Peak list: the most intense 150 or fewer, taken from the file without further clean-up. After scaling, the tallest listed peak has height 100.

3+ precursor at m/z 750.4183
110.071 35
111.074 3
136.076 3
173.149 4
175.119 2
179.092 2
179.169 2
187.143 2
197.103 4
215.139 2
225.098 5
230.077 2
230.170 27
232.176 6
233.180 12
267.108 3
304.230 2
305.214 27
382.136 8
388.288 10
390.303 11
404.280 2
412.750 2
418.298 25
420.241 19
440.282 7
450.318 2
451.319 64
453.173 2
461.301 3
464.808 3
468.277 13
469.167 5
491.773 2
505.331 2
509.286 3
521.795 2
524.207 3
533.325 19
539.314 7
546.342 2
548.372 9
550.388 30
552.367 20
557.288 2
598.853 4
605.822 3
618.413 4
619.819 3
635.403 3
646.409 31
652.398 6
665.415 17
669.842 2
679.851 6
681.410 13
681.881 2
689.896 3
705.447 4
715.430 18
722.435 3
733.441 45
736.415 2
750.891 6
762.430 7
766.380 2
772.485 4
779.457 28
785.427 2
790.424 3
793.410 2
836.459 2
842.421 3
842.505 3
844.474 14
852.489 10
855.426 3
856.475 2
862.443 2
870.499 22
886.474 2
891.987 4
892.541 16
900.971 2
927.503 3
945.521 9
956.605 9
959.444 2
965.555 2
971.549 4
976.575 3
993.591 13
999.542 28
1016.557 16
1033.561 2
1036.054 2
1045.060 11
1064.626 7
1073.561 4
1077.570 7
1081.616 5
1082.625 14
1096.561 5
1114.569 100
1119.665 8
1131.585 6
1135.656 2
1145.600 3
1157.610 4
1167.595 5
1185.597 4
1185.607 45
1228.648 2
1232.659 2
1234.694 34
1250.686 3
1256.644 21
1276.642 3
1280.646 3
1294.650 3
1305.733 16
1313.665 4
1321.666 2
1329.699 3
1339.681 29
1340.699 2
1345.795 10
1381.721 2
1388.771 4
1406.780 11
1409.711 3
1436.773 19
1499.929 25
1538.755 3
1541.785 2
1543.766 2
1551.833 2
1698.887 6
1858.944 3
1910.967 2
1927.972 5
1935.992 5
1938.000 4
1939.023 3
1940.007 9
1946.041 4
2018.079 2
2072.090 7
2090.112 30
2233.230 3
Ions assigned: 110.071 immonium H; 111.074 immonium H isotope; 187.143 internal TL-CO; 197.103 internal SH-CO; 215.139 internal TL; 225.098 internal SH; 230.077 internal ND; 267.108 internal HE; 305.214 intact tag; 382.136 internal HED; 420.241 b1; 451.319 y1; 453.173 internal HEDA; 469.167 internal SHED; 505.331 a2; 533.325 b2; 550.388 y2; 618.413 a3; 619.819 b9-H2O++; 646.409 b3; 665.415 y3; 705.447 a4; 715.430 b4-H2O; 733.441 b4; 762.430 y4-NH3; 779.457 y4; 793.410 y12-H2O++; 842.505 a5; 852.489 b5-H2O; 870.499 b5; 892.541 y5; 971.549 a6; 993.591 y6; 999.542 b6; 1064.626 y7; 1096.561 b7-H2O; 1114.569 b7; 1135.656 y8; 1157.610 a8; 1167.595 b8-H2O; 1185.607 b8; 1228.648 a9; 1250.686 y9; 1256.644 b9; 1339.681 b10-H2O; 1698.887 y13-H2O
Interpretation: [+304.2071]-DLLSHEDAATLNDVK[+304.2071] (high)
Modifications: a TMTpro tag on the N-terminus and a TMTpro tag on K15 | Calculated monoisotopic mass: 2248.2196 Da | From protein: Calcium uniporter protein, mitochondrial (Mcu, Q3UMR5) | Location: 165-179 | Taxon: Mus musculus | Observed mass: 2248.233 Da

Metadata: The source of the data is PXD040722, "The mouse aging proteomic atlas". The sample was taken from Mus musculus. Conditions of this sample: strain: C57BL/6J; genotype: wild type; mixed in run: ages 6, 15, 24 and 30 months. Proteolytic enzyme: trypsin. Note that the instrument was Orbitrap Fusion Lumos.